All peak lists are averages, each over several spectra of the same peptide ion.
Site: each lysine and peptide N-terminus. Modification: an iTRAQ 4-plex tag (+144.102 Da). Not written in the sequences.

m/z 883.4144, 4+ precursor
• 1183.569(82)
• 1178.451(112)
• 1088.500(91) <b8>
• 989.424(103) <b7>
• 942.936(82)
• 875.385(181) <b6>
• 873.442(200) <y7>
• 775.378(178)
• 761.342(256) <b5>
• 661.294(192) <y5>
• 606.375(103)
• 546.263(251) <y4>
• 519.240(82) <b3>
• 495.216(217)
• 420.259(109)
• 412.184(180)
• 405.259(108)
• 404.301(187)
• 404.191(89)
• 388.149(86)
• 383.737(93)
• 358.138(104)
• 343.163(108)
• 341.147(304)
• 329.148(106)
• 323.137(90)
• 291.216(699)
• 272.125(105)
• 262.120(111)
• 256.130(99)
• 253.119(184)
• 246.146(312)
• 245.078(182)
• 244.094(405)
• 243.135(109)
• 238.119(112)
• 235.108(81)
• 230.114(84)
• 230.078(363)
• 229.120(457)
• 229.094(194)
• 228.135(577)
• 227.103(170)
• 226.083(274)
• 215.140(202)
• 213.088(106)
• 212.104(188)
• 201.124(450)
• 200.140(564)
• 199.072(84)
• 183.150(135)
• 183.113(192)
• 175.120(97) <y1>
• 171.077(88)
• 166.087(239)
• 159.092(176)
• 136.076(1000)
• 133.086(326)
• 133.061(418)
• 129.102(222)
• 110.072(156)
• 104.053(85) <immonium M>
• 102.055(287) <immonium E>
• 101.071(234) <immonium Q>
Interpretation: QDMNQNNVNENILNVMVEGNNEVLDNEQR
Estimated confidence: 0.90
Chemical formula: C139[13C]3H232N45[15N]O55S2 | Calculated monoisotopic mass: 3529.6284 Da | Share of listed intensity explained: 15% | Bonds covered: 9 of 28

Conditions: The sample comes from Plasmodium falciparum. The fragmentation method was HCD.